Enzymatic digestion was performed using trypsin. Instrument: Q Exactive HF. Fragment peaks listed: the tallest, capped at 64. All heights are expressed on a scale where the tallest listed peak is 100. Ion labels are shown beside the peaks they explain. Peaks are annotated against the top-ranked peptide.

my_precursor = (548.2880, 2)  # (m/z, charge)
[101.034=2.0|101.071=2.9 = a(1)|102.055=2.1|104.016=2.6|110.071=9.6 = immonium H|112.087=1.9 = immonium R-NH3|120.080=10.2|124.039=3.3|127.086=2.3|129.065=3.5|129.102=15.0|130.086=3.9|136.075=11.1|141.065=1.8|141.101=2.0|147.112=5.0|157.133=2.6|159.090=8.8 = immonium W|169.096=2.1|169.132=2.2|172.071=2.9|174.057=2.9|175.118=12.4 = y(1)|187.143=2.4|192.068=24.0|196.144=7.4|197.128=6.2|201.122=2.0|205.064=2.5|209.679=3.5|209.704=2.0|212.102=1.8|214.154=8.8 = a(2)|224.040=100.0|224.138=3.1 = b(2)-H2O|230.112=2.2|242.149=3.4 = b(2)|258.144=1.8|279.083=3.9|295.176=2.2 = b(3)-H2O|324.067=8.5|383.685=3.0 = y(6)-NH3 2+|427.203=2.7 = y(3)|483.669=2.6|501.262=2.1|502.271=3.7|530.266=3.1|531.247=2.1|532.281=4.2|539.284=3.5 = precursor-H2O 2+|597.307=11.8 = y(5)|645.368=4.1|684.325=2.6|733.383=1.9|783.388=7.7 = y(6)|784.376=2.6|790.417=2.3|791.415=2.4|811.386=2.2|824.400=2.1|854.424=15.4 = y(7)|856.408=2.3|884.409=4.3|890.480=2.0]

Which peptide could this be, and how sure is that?
QIAWGLHDR
Conf.: 99%